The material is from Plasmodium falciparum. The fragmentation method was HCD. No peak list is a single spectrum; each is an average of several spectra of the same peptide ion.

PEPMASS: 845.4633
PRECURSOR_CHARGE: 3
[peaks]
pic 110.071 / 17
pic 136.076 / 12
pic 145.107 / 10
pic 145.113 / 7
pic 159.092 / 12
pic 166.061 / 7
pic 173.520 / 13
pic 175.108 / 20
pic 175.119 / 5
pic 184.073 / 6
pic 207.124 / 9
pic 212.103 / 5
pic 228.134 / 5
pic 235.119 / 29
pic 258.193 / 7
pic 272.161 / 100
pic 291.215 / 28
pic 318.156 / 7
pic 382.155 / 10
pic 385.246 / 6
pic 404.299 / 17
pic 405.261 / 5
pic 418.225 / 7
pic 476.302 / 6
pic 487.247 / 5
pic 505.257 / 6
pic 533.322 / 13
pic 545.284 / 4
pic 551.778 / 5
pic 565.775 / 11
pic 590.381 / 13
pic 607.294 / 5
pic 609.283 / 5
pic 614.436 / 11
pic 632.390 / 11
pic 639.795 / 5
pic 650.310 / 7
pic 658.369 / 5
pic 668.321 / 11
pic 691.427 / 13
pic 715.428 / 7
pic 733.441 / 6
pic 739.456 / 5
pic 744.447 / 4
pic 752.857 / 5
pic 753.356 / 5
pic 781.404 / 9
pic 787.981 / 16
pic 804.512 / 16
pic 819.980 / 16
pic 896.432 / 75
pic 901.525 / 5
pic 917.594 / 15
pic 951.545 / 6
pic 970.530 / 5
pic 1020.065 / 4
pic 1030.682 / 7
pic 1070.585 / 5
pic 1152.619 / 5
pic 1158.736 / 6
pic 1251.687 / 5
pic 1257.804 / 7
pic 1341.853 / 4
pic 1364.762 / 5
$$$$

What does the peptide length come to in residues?
18 residues in total.

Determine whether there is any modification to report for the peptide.
Yes, the peptide has an iTRAQ 4-plex tag on the N-terminus, carbamidomethylation on C2, oxidation on M9 and an iTRAQ 4-plex tag on K18.

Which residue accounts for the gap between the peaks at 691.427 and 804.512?
Between the peaks lies a gap of 113.085, matching leucine or isoleucine (L/I), for which the residue mass is 113.084.

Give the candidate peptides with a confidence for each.
[+144.1021]-IC[+57.0215]SYLDPHM[+15.9949]VQIILTWLK[+144.1021]
Conf.: 99%

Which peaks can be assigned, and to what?
H immonium 110.071
Y immonium 136.076
intact tag 145.107
W immonium 159.092
internal PH-CO 207.124
internal VQ 228.134
internal PH 235.119
b1+ 258.193
y1+ 291.215
internal PHM[+15.9949] 382.155
y2+ 404.299
b2+ 418.225
b3-H2O+ 487.247
b3+ 505.257
b8++ 565.775
y3+ 590.381
internal PHM[+15.9949]VQ 609.283
b4-H2O+ 650.310
b4+ 668.321
y4+ 691.427
b11++ 752.857
b11++ M+1 753.356
b5+ 781.404
y12-CH4SO++ 787.981
y5+ 804.512
y12++ 819.980
b6+ 896.432
y6+ 917.594
y7+ 1030.682
y8+ 1158.736
y9+ 1257.804